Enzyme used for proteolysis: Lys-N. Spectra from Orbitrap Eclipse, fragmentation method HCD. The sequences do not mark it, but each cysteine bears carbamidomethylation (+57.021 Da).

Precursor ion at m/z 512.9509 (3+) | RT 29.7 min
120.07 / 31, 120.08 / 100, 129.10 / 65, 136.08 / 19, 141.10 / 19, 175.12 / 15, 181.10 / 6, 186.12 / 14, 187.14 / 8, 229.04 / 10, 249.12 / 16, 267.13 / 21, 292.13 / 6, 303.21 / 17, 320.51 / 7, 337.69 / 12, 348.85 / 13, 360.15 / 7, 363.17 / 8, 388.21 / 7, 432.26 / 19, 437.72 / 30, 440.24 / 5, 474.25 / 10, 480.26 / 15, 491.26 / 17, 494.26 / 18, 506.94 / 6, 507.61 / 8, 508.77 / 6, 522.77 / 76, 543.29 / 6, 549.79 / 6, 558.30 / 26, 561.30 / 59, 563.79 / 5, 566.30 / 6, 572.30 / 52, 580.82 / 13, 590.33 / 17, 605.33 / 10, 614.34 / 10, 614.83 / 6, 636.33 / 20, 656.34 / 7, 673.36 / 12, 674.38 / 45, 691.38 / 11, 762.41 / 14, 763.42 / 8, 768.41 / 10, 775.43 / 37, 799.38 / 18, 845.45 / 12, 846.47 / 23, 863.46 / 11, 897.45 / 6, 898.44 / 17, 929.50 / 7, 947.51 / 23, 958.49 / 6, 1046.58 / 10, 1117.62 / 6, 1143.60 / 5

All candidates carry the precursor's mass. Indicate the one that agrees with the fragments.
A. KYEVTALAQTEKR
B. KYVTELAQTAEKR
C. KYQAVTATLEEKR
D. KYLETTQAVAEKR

Option: C; peptide: KYQAVTATLEEKR. b and y ions that find a matching peak: 3 for A, 3 for B, 17 for C and 3 for D.

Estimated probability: 0.99
Peak assignments: y4 561.30; y5 674.38; y6 775.43; y8 947.51; y7 846.47; y3 432.26; Imm-Y 136.08; y2 303.21; b4 491.26; b5 590.33; y1 175.12; b9-17^2 480.26; b7 762.41; y5^2 337.69; b6-18 673.36; b8-18 845.45; b6 691.38; b8 863.46; y11-18^2 614.34; y9 1046.58; int(YQA) 363.17; y8-18 929.50; y6^2 388.21; precursor-18^3 506.94; y10 1117.62; y11-17^2 614.83; y4-18 543.29